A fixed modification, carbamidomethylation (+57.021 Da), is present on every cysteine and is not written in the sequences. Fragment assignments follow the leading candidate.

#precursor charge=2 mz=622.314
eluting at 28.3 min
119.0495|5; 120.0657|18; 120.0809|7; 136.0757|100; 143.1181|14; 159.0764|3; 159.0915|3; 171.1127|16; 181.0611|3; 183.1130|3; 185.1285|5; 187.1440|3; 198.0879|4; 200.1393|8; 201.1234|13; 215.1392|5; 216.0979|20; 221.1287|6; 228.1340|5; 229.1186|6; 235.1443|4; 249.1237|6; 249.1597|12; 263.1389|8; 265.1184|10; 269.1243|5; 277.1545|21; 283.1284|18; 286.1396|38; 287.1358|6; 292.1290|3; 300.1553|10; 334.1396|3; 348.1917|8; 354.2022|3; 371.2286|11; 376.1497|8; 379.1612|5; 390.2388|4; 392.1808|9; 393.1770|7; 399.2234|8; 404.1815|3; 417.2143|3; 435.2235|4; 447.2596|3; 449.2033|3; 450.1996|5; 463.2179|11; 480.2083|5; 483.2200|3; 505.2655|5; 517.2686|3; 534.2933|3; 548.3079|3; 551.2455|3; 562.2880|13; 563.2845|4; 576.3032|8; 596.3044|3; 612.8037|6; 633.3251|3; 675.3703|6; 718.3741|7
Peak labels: 120.07 (y1), 283.13 (y2), 171.11 (b2), 286.14 (b3), 399.22 (b4), 562.29 (b5), 675.37 (b6), 265.12 (y2-H2O), 393.18 (y3-H2O), 480.21 (y4-H2O), 551.25 (y5-H2O), 143.12 (a2), 371.23 (a4), 534.29 (a5), 159.08 (int AS), 185.13 (int LA), 198.09 (int SQ-H2O), 201.12 (int DI-CO), 216.10 (int SQ), 229.12 (int DI), 249.16 (int IY-CO), 269.12 (int ASQ-H2O), 277.15 (int IY), 287.14 (int ASQ), 292.13 (int QY), 300.16 (int ADI), 348.19 (int YLA), 379.16 (int SQY), 390.24 (int IYL), 392.18 (int DIY), 435.22 (int YLAS), 450.20 (int ASQY), 463.22 (int ADIY), 505.27 (int DIYL), 136.08 (immonium Y)
Possible identities:
  VADIYLASQYT (prob. 99%)
Modifications: none; Intensity explained: 77%; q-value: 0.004; Protein: Phospholipase B-like 1 (PLBD1, Q6P4A8); Protein's organism: Homo sapiens; Specificity: one end was not made by the enzyme

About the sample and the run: Source organism: Homo sapiens. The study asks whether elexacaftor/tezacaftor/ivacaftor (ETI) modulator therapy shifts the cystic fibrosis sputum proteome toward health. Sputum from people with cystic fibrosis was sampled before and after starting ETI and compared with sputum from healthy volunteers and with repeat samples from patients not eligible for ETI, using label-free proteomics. Sample conditions: material: sputum. Protease: trypsin. The instrument used was Q Exactive HF.